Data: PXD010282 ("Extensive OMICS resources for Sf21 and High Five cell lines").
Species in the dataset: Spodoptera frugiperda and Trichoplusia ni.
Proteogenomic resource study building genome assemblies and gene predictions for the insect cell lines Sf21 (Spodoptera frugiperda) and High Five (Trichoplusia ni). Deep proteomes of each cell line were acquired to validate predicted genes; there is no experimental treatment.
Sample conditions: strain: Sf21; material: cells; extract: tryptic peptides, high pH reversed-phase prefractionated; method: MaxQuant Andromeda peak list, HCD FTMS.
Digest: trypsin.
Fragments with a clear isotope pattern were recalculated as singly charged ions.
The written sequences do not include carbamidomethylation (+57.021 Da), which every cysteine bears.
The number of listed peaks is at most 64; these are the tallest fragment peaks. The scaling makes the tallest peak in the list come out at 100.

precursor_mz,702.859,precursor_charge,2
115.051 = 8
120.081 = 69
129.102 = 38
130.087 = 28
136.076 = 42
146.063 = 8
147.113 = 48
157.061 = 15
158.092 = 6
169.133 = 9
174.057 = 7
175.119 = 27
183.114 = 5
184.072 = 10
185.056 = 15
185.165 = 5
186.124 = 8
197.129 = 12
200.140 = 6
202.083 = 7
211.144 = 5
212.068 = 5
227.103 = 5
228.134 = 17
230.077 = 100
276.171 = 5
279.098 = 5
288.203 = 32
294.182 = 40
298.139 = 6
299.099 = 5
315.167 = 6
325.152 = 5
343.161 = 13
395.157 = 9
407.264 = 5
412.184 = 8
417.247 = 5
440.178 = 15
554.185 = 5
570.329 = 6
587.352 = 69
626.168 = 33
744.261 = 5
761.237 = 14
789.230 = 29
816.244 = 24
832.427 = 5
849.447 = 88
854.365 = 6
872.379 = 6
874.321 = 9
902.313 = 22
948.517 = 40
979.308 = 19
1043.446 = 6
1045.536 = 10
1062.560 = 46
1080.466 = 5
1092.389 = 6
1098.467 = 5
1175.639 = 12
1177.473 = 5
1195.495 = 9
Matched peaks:
- y1 +R, 175.119
- y2 +L, 288.203
- y3 +E, 417.247
- y5 +GL, 587.352
- y7 +FD, 849.447
- y8 +V, 948.517
- y9 +N, 1062.560
- y10 +L, 1175.639
- b2 +NN[+0.9840], 230.077
- b3 +L, 343.161
- y1-NH3, 158.092
- y5-NH3, 570.329
- y7-NH3, 832.427
- y9-NH3, 1045.536
- b2-H2O, 212.068
- b3-H2O, 325.152
- b4-NH3, 440.178
- a2, 202.083
- a3, 315.167
- int. LN-CO, 200.140
- int. LN, 228.134
- imm(F), 120.081
Peptide: NN[+0.9840]LNVFDGLELR
Reliability: likely
Not ruled out: N[+0.9840]NLNVFDGLELR - unlikely
Protein: LOW QUALITY PROTEIN: protein doublesex (LOC118275260, A0A9R0EPP1); Organism: Spodoptera frugiperda; Precursor neutral mass: 1403.703 Da